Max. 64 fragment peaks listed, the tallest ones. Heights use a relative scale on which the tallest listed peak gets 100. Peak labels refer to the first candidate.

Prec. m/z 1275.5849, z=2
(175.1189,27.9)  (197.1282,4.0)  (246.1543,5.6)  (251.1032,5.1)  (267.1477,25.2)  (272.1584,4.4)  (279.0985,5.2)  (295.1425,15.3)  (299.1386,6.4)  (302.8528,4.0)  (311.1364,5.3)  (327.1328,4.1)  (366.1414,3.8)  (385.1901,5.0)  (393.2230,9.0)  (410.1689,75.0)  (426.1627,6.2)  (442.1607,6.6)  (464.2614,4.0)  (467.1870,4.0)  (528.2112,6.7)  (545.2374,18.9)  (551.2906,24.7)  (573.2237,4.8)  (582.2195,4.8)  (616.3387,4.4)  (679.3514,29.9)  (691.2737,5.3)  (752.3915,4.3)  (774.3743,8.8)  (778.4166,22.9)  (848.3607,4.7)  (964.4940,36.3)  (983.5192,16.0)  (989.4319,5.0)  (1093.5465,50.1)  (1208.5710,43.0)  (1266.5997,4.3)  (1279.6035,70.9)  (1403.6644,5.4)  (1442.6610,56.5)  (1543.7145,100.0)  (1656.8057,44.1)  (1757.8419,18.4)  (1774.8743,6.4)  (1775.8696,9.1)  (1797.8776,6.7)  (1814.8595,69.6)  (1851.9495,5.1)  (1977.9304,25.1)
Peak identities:
175.12	y1 +R
246.15	y2 +A
393.22	y3 +F
464.26	y4 +A
551.29	y5 +S
679.35	y6 +Q
778.42	y7 +V
964.49	y8 +W
1093.55	y9 +E
1208.57	y10 +D
1279.60	y11 +A
1442.66	y12 +Y
1543.71	y13 +T
1656.81	y14 +L
1757.84	y15 +T
1814.86	y16 +G
1977.93	y17 +Y
295.14	b2 +FF
410.17	b3 +D
573.22	b4 +Y
989.43	b8-H2O
267.15	a2
545.24	a4
251.10	int(DY-CO)
272.16	int(GTL)
279.10	int(DY)
299.14	int(YY-CO)
327.13	int(YY)
426.16	int(FDY)
442.16	int(DYY)
Assignment: FFDYYGTLTYADEWVQSAFAR - confident
Molecular formula: C122H160N26O35
Calculated mass: 2549.1539 Da
Intensity explained: 87%
Cleavages seen: 19 of 20
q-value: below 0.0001
Observed mass: 2549.155 Da

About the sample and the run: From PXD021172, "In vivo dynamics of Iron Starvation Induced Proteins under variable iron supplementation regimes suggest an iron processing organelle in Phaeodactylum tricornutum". Sampled organism(s): Phaeodactylum tricornutum. Recorded for this sample: material: cells. The proteins were cleaved with trypsin. Instrument: Q Exactive Plus.